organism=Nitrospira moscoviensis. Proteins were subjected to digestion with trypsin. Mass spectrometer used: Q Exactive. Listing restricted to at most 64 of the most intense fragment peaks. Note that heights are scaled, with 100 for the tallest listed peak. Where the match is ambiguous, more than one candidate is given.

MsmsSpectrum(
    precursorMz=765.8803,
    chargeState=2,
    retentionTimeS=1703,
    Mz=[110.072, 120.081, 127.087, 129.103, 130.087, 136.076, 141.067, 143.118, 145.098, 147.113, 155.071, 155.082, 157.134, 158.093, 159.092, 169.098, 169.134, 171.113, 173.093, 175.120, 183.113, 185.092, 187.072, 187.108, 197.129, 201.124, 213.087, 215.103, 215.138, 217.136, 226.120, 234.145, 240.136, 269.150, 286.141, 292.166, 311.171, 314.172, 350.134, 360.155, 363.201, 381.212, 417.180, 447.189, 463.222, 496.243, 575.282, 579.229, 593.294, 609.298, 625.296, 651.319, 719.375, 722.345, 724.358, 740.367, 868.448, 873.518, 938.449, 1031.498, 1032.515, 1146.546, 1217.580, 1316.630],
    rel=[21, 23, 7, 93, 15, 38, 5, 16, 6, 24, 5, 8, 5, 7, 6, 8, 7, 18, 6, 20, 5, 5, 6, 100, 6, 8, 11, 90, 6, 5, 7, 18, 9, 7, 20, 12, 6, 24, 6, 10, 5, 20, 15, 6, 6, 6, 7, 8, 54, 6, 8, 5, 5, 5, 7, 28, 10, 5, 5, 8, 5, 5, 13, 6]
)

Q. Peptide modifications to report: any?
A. No modifications to list.

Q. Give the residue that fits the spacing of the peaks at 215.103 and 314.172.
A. The gap comes to 99.069. The residue that fits is valine (V), residue mass 99.068.

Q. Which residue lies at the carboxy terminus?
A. It is lysine (K).

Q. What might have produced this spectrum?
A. DVVADYKFPDFSK [confident, 99%]

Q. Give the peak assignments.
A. 187.11: a2, 129.10: y1-18, 215.10: b2, 593.29: y5, 136.08: Imm-Y, 740.37: y6, 314.17: b3, 147.11: y1, 120.08: Imm-F, 381.21: y3, 286.14: internal-VAD, 171.11: internal-VA, 234.15: y2, 143.12: internal-VA-28, 130.09: y1-17, 1217.58: y10, 292.17: internal-YK, 213.09: internal-PD, 360.16: internal-FPD, 868.45: y7, 575.28: y5-18, 1316.63: y11, 350.13: internal-ADY, 496.24: y4, 447.19: internal-PDFS, 187.07: internal-AD, 609.30: y10(2+), 722.35: y6-18, 938.45: b8, 185.09: internal-PD-28, 363.20: y3-18, 1146.55: y9